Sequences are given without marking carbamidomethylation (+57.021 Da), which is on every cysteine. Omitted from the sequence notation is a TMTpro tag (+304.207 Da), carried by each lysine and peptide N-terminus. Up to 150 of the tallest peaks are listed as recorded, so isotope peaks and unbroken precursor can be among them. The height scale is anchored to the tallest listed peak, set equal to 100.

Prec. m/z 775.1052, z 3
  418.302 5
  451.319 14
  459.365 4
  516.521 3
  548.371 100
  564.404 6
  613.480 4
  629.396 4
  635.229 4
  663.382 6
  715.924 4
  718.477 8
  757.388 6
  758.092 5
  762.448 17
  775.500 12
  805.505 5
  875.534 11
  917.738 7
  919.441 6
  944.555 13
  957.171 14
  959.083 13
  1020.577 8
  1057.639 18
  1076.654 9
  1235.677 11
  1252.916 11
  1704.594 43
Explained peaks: 418.302 b1, 451.319 y1, 548.371 y2, 663.382 b3, 718.477 y4, 762.448 b4, 805.505 y5, 875.534 b5, 944.555 b6-H2O, 1057.639 b7-H2O, 1235.677 b8
Peptide call: LMNVLSLCGPESGLPK, probability 0.99
Mods: only the fixed ones | Chemical formula: C90[13C]14H177N21[15N]4O29S2 | Mass error: +0.0 ppm | Cleavages seen: 9 of 15 | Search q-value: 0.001 | From protein: Protein furry homolog-like (FRYL, O94915) | Protein positions: 2362-2377 | Protein's organism: Homo sapiens | Precursor neutral mass: 2322.294 Da

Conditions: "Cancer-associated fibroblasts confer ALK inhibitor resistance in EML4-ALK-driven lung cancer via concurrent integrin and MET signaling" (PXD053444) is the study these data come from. The biological material was derived from Homo sapiens. The digesting enzyme was trypsin. The measurements were made on Q Exactive.